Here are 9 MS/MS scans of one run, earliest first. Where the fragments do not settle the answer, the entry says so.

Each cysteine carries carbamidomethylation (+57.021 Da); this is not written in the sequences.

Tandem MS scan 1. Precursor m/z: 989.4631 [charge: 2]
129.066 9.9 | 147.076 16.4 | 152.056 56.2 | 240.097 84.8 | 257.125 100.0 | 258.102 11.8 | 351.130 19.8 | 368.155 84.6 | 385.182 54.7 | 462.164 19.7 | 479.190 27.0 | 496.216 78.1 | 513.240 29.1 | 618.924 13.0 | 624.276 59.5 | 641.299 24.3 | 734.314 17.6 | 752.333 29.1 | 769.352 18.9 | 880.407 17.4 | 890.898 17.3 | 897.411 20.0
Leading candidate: QQQQQQGEDGSPQAHRR 90%
Assigned peaks:
  240.10 b2-NH3+
  257.13 b2+
  368.16 b3-NH3+
  385.18 b3+
  496.22 b4-NH3+
  513.24 b4+
  624.28 b5-NH3+
  641.30 b5+
  752.33 b6-NH3+
  769.35 b6+

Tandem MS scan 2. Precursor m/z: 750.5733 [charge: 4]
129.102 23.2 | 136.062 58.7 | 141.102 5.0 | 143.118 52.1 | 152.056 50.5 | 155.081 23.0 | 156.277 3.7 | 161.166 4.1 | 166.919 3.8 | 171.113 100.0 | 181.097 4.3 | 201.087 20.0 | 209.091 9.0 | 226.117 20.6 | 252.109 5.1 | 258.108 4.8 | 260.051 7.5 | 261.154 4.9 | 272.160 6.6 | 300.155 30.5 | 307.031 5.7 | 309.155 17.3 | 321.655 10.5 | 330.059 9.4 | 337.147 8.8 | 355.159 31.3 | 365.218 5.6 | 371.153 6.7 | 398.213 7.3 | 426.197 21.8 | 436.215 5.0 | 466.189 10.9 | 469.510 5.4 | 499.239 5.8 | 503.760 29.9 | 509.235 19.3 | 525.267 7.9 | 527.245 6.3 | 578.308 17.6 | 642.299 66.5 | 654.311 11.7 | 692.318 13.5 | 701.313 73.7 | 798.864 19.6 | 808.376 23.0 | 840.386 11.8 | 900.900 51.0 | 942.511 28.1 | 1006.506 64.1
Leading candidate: VAEPGAEATSSTGEES(ph)GSEHPPAVPM(ox)HNK 45%; or VAEPGAEATSSTGEESGS(ph)EHPPAVPM(ox)HNK 35%
Assigned peaks (best match):
  129.10 y1-H2O+
  143.12 a2+
  155.08 int(PG)
  171.11 b2+
  201.09 int(AE)
  226.12 int(PGA)
  252.11 int(HN)
  258.11 int(GAE)
  261.15 y2+
  272.16 a3+
  300.16 b3+
  321.66 y5++
  355.16 int(AEPG)
  365.22 int(PPAV)
  398.21 y3+
  426.20 int(PGAEA)
  436.22 b5-H2O+
  503.76 y9++
  525.27 b6+
  527.25 int(PGAEAT)
  642.30 y5+
  654.31 b7+
  808.38 b9-H2O+
  900.90 y17-H3PO4++
  942.51 y9-CH4SO+
  1006.51 y9+

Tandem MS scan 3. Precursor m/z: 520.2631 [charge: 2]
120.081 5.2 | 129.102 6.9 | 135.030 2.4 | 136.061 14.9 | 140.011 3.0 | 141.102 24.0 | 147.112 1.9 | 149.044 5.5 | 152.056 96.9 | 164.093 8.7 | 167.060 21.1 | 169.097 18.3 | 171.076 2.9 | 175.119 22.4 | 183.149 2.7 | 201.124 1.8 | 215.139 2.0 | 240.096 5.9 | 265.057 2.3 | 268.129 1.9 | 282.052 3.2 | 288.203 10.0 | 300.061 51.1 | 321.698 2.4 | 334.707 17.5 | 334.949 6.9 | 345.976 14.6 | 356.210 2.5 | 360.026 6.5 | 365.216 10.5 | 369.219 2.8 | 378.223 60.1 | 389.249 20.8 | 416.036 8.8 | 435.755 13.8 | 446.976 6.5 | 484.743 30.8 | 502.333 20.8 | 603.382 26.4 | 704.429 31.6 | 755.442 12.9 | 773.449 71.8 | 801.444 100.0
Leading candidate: APS(ph)TTLTLR 99%
Assigned peaks:
  141.10 a2+
  169.10 b2+
  175.12 y1+
  288.20 y2+
  389.25 y3+
  435.76 y8-H3PO4++
  484.74 y8++
  502.33 y4+
  603.38 y5+
  704.43 y6+
  773.45 y7-H3PO4+

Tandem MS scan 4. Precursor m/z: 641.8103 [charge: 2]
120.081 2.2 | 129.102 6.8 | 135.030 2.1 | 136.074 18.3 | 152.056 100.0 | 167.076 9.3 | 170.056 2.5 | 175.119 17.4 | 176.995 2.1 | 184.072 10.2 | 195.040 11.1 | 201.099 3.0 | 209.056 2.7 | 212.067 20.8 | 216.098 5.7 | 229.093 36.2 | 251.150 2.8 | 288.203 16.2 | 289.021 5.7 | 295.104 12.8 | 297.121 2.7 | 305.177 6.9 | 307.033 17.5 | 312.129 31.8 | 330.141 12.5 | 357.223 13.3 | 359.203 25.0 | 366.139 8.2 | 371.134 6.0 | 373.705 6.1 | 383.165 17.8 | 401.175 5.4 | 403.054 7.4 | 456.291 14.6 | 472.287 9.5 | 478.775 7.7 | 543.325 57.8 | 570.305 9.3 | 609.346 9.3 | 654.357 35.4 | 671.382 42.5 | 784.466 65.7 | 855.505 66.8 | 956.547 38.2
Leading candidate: NNTALQSVS(ph)LR 98%
Assigned peaks:
  175.12 y1+
  201.10 a2+
  212.07 b2-NH3+
  216.10 int(NT)
  229.09 b2+
  288.20 y2+
  312.13 b3-H2O+
  330.14 b3+
  357.22 y3-H3PO4+
  383.17 b4-H2O+
  401.18 b4+
  456.29 y4-H3PO4+
  478.78 y9-H3PO4++
  543.33 y5-H3PO4+
  671.38 y6-H3PO4+
  784.47 y7-H3PO4+
  855.51 y8-H3PO4+
  956.55 y9-H3PO4+

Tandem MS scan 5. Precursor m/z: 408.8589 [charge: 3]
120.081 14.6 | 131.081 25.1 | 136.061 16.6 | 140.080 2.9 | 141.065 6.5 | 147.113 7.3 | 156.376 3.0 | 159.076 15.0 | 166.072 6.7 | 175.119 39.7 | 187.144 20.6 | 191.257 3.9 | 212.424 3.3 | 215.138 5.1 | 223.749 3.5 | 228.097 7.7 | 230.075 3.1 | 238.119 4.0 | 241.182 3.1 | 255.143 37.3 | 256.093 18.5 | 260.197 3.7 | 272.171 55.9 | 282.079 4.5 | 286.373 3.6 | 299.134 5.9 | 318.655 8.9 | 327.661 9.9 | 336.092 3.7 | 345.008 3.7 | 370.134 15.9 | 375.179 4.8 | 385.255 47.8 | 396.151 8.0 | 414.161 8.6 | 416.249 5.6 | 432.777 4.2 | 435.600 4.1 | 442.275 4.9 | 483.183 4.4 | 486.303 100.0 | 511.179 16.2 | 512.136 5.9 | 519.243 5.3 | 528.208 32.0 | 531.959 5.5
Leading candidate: SAS(ph)ADNLTLPR 80%; or S(ph)ASADNLTLPR 15%
Assigned peaks (best match):
  131.08 a2+
  141.07 b2-H2O+
  159.08 b2+
  175.12 y1+
  187.14 int(LT-CO)
  215.14 int(LT)
  228.10 b3-H3PO4+
  230.08 int(DN)
  255.14 y2-NH3+
  272.17 y2+
  299.13 b4-H3PO4+
  385.26 y3+
  414.16 b5-H3PO4+
  486.30 y4+
  512.14 b5+
  528.21 b6-H3PO4+

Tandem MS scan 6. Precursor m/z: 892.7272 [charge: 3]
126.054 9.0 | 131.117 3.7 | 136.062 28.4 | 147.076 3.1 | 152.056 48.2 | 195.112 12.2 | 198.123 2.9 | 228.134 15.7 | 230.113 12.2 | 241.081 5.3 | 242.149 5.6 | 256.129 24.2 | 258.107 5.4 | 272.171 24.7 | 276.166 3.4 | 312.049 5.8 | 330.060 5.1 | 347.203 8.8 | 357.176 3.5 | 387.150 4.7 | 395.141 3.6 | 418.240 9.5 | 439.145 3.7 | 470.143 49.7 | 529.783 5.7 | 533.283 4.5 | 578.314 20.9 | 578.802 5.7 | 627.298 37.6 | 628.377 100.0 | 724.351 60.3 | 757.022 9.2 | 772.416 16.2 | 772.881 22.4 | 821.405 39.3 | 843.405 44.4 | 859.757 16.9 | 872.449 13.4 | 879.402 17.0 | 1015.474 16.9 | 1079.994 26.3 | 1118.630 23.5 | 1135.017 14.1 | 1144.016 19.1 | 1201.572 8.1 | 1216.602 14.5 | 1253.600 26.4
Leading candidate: SSVQEECVSTISSS(ph)KDEDPLAATR 30%; or SSVQEECVSTIS(ph)SSKDEDPLAATR 20%; or SSVQEECVSTISS(ph)SKDEDPLAATR 20%; or SSVQEECVST(ph)ISSSKDEDPLAATR 10%
Assigned peaks (best match):
  147.08 a2+
  256.13 b3-H2O+
  276.17 y2+
  347.20 y3+
  357.18 int(VQE)
  387.15 int(QEE)
  418.24 y4+
  628.38 y6+
  872.45 y8+
  879.40 y16++

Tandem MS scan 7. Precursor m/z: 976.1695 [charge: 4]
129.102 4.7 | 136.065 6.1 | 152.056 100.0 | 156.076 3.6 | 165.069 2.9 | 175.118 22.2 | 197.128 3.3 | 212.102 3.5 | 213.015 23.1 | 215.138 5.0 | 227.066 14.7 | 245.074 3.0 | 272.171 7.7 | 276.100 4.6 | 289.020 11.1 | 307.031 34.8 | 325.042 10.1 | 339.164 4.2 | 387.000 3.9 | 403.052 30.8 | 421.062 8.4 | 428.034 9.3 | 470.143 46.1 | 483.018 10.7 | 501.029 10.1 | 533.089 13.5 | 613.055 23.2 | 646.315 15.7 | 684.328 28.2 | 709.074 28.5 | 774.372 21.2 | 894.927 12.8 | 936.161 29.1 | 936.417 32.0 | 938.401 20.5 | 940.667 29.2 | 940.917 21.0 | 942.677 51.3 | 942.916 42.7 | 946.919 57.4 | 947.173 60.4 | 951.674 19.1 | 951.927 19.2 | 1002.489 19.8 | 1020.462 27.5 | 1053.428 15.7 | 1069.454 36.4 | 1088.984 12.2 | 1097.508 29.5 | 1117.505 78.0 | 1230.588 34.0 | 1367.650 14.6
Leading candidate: ELNSNHDGADETS(ph)EKEQQEAIEHIDEVQNEIDR 55%; or ELNSNHDGADET(ph)SEKEQQEAIEHIDEVQNEIDR 30%; or ELNS(ph)NHDGADETSEKEQQEAIEHIDEVQNEIDR 5%
Assigned peaks (best match):
  175.12 y1+
  215.14 a2+
  339.16 b3-H2O+
  646.32 y5+
  684.33 y11++
  774.37 y6+
  938.40 b9+
  951.67 parent-H3PO4++++
  951.93 parent-H3PO4++++ isotope
  1002.49 y8+
  1053.43 b10+
  1117.51 y9+
  1230.59 y10+
  1367.65 y11+

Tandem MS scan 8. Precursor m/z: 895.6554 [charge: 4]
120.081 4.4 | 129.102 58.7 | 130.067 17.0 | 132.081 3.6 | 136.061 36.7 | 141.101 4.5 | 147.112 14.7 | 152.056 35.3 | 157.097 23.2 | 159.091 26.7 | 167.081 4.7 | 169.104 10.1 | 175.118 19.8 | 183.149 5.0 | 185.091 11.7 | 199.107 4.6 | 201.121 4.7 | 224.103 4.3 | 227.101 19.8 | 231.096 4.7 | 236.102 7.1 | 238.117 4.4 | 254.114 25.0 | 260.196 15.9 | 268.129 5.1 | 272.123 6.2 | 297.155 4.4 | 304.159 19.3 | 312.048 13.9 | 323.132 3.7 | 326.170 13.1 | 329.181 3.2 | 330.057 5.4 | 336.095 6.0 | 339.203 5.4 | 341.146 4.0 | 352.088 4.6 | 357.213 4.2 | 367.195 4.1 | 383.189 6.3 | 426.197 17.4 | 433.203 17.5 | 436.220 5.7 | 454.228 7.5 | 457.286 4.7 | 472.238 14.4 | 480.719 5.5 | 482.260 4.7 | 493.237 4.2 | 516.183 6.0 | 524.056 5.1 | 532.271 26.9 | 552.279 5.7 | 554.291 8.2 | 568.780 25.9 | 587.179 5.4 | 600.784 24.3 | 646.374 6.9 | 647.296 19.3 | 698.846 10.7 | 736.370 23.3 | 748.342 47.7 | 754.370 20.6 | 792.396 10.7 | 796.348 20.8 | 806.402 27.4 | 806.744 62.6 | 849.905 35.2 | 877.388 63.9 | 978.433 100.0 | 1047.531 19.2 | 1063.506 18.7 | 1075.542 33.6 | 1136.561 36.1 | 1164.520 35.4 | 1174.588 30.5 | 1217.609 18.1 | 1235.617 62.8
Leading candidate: EAKPGAAEPEVGVPSSLSPSS(ph)PSSSWTETDVEER 50%; or EAKPGAAEPEVGVPSSLS(ph)PSSPSSSWTETDVEER 15%; or EAKPGAAEPEVGVPSSLSPSSPS(ph)SSWTETDVEER 10%
Assigned peaks (best match):
  129.10 int(VG-CO)
  157.10 int(VG)
  159.09 imm. W
  167.08 int(PS-H2O)
  175.12 y1+
  185.09 int(PS)
  199.11 int(EP-CO)
  201.12 int(SL)
  227.10 int(EP)
  231.10 int(TE)
  254.11 int(AAE-H2O)
  272.12 int(AAE)
  297.16 int(PGAA)
  304.16 y2+
  326.17 int(PEV)
  329.18 b3+
  352.09 int(PSS(ph))
  383.19 int(PEVG)
  426.20 int(PGAAE)
  433.20 y3+
  472.24 int(PSSLS)
  480.72 y8-H2O++
  482.26 int(PEVGV)
  532.27 y4+
  554.29 b6+
  568.78 b12++
  647.30 y5+
  748.34 y6+
  754.37 b8+
  796.35 y14-H3PO4++
  877.39 y7+
  978.43 y8+
  1136.56 b12+
  1164.52 y9+
  1217.61 b13-H2O+
  1235.62 b13+

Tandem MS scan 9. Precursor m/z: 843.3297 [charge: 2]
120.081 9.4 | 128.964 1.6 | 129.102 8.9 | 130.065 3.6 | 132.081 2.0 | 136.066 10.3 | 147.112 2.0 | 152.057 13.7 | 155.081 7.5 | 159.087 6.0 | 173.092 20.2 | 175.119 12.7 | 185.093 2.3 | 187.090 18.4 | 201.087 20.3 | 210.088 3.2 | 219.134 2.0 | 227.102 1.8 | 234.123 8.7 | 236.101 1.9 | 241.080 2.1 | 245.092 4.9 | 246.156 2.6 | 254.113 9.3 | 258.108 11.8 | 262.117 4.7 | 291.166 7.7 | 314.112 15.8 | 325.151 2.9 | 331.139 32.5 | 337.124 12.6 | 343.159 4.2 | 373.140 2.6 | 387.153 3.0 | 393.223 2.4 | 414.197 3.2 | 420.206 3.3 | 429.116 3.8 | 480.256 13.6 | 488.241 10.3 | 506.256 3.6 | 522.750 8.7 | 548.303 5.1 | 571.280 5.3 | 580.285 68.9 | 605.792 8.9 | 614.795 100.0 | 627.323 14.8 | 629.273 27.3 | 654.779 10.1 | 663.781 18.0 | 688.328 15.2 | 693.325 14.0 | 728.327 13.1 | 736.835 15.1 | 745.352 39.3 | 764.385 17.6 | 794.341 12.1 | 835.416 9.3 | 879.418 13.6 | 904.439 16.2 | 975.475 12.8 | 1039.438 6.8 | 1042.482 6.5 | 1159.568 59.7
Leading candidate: NFS(ph)PSAS(ph)AHFSFAR 99%
Assigned peaks:
  120.08 imm. F
  175.12 y1+
  185.09 int(PS)
  234.12 a2+
  245.09 b2-NH3+
  246.16 y2+
  262.12 b2+
  331.14 b3-H3PO4+
  393.22 y3+
  429.12 b3+
  480.26 y4+
  488.24 y9-H3PO4++
  580.29 y11-H3PO4++
  627.32 y5+
  629.27 y11++
  663.78 y12-H3PO4++
  764.39 y6+
  794.34 parent-H3PO4++
  835.42 y7+
  904.44 y8-H3PO4+
  975.48 y9-H3PO4+
  1159.57 y11-H3PO4+

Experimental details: Sample species: Homo sapiens. The sample: material: cancer cell line. Enzymatic digestion was performed using trypsin. Spectrometer: Q Exactive Plus.